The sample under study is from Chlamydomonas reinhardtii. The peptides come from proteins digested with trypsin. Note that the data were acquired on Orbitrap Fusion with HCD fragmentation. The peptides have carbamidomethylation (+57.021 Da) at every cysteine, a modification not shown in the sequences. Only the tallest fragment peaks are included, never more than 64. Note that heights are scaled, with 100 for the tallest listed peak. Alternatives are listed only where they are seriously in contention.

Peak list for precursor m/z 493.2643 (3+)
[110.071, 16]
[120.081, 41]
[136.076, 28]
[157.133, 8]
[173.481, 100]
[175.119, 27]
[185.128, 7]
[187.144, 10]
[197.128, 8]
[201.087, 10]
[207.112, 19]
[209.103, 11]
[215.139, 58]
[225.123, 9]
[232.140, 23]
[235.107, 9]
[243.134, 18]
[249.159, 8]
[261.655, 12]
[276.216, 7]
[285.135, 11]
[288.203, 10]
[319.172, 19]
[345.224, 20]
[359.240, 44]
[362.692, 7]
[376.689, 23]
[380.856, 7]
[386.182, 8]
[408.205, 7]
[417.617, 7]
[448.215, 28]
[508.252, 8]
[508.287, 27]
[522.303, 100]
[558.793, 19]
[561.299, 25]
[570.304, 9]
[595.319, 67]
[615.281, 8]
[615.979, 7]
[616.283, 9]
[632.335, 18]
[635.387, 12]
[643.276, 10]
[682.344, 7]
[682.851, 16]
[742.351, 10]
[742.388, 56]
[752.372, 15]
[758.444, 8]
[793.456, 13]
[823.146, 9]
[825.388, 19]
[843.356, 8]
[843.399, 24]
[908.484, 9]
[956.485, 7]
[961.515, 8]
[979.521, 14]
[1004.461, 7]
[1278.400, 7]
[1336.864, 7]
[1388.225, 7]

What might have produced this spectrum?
{"ITFHAN(+0.98)GTIYALR": "99%"}

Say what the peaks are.
110.071 -> imm(H); 120.081 -> imm(F); 136.076 -> imm(Y); 157.133 -> internal AL-28; 175.119 -> y1; 185.128 -> internal AL; 187.144 -> a2; 197.128 -> b2-18; 207.112 -> internal YA-28; 209.103 -> internal HA; 215.139 -> b2; 235.107 -> internal YA; 261.655 -> y4(2+); 285.135 -> internal FH; 288.203 -> y2; 359.240 -> y3; 386.182 -> internal TFH; 522.303 -> y4; 558.793 -> y10(2+); 570.304 -> b5; 635.387 -> y5; 682.851 -> y12(2+); 742.351 -> b7; 793.456 -> y7; 825.388 -> b8-18; 843.399 -> b8; 908.484 -> y8; 956.485 -> b9; 961.515 -> y9-18; 979.521 -> y9

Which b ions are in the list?
b2, b5, b7, b8 and b9.

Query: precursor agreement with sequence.
m/z (calc) = 493.2648; error = -1.0 ppm.

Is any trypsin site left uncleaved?
Missed cleavages: none.